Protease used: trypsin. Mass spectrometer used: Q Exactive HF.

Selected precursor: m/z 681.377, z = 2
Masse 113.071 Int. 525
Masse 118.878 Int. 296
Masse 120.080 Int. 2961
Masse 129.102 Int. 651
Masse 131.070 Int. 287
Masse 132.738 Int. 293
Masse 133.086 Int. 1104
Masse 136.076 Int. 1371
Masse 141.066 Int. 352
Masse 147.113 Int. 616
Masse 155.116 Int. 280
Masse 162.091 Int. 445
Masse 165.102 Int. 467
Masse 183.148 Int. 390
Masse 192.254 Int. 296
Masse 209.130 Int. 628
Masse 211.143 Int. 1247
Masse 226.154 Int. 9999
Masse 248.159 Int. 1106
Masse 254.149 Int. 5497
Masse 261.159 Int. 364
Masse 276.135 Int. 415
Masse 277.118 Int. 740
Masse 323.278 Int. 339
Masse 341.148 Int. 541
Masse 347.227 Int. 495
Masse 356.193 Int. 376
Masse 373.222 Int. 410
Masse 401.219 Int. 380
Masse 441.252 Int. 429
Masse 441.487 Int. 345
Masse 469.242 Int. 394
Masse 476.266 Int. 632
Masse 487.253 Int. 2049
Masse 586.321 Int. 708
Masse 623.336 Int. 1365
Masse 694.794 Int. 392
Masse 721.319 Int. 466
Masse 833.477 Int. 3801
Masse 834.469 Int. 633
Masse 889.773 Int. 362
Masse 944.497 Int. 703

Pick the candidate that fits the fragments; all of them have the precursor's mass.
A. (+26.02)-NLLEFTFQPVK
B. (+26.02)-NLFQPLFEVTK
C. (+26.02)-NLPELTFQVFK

B = (+26.02)-NLFQPLFEVTK. b and y ion matches: 3 for A, 9 for B and 3 for C.

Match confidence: 0.90
Assignments:
a1: 113.071
immonium F: 120.080
y1-18: 129.102
b1: 141.066
y1: 147.113
int PL-28: 183.148
int PL: 211.143
a2: 226.154
y2: 248.159
b2: 254.149
int LF: 261.159
int FQ: 276.135
int FE: 277.118
y3: 347.227
a3: 373.222
b3: 401.219
y4: 476.266
int PLFE: 487.253
int PLFEV: 586.321
y5: 623.336
y7: 833.477
y8-17: 944.497